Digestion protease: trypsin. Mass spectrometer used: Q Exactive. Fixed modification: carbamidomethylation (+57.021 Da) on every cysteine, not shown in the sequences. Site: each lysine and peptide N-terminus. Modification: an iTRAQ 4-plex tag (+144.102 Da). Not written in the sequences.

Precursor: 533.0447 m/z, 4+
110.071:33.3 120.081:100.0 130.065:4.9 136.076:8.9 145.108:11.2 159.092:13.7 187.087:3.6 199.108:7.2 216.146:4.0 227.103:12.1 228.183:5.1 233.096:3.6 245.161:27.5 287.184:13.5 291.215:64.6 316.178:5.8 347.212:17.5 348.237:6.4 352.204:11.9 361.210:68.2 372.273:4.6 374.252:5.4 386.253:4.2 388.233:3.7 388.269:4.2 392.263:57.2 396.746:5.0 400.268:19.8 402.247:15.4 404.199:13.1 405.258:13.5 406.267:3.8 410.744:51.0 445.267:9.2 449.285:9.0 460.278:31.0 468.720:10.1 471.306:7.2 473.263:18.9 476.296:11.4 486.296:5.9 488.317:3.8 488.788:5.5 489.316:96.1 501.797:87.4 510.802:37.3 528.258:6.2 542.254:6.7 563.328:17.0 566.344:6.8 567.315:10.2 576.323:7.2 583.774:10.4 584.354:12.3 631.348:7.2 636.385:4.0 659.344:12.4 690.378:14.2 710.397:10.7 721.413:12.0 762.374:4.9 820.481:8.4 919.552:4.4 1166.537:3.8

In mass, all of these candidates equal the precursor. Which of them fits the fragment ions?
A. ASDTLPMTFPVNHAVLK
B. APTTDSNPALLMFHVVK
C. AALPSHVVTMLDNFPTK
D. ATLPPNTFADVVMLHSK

C (AALPSHVVTMLDNFPTK). Number of matched b and y ions: 2 for A, 2 for B, 18 for C and 2 for D.

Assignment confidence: near certain, 99%
Fragment matches: 120.081 immonium F, 489.316 y3, 501.797 b9-H2O++, 361.210 b6++, 291.215 y1, 392.263 y2, 410.744 b7++, 510.802 b9++, 110.071 immonium H, 460.278 b8++, 245.161 y3++, 400.268 b3, 690.378 b12++, 287.184 b2, 584.354 b5, 721.413 b6, 352.204 b6-H2O++, 145.108 whole tag, 710.397 precursor+++, 567.315 b10-H2O++, 820.481 b7, 199.108 internal-PT, 471.306 y3-H2O, 576.323 b10++, 566.344 b5-H2O, 374.252 y2-H2O, 372.273 a3, 919.552 b8, 216.146 b1, 636.385 y4, 233.096 internal-TM